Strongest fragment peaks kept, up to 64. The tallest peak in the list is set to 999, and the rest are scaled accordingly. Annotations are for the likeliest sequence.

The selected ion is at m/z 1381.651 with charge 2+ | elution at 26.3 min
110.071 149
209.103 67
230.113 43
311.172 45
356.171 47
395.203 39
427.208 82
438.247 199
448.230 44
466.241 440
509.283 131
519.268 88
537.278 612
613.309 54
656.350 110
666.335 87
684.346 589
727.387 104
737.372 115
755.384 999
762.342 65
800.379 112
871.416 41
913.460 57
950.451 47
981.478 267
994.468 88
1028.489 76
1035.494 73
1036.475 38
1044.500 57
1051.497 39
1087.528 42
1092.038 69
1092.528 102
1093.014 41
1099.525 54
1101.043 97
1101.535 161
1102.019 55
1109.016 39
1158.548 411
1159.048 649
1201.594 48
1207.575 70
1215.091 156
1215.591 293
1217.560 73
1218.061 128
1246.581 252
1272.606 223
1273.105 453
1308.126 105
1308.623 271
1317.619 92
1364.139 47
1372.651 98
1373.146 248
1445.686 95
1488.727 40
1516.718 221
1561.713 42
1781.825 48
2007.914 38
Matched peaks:
  1246.581 y12
  1317.619 y13 +A
  1781.825 y17
  2007.914 y19 +PE
  1217.560 y23++
  230.113 b3 +AAS
  466.241 b5 +VH
  537.278 b6 +A
  684.346 b7 +F
  755.384 b8 +A
  981.478 b10 +PE
  1207.575 b12 +PE
  1308.623 b13 +T
  1445.686 b14 +H
  1516.718 b15 +A
  950.451 b19++
  1044.500 b21++ +ST
  1101.043 b22++ +L
  1158.548 b23++ +D
  1215.091 b24++ +I
  1272.606 b25++ +D
  1308.126 b26++ +A
  311.172 b4-H2O
  448.230 b5-H2O
  519.268 b6-H2O
  666.335 b7-H2O
  737.372 b8-H2O
  1035.494 b21-H2O++
  1092.038 b22-H2O++
  1092.528 b22-NH3++
  438.247 a5
  509.283 a6
  656.350 a7
  727.387 a8
  1488.727 a15
  1372.651 prec-H2O++
  1373.146 prec-NH3++
  209.103 HA internal
  356.171 HAF internal
  395.203 ASVH internal
  427.208 HAFA internal
  110.071 imm H
  1159.048 b23++ 13C
  1215.591 b24++ 13C
  1218.061 y23++ 13C
  1273.105 b25++ 13C
Sequence: AASVHAFAPEPETHAPASQSTLDIDAE [high, 99%]
Modifications: none; Calculated monoisotopic mass: 2761.2831 Da; Bonds covered: 18 of 26; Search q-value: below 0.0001; Protein: Polymer-forming cytoskeletal protein (Amuc_1454, B2UL03); Species: Akkermansia muciniphila; Residues whose order the peaks leave open: A1-S3, P9-E10, P11-E12, P16-Q19, S20-T21

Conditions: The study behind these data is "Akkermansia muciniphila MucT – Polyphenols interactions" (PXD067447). The sample comes from Akkermansia muciniphila ATCC BAA-835. The sample: strain: MucT (ATCC BAA-835); material: cells; medium: basal medium; treatment: vehicle control; time: 12 h. The proteins underwent trypsin digestion. Instrument and fragmentation method: Orbitrap Exploris 480, HCD.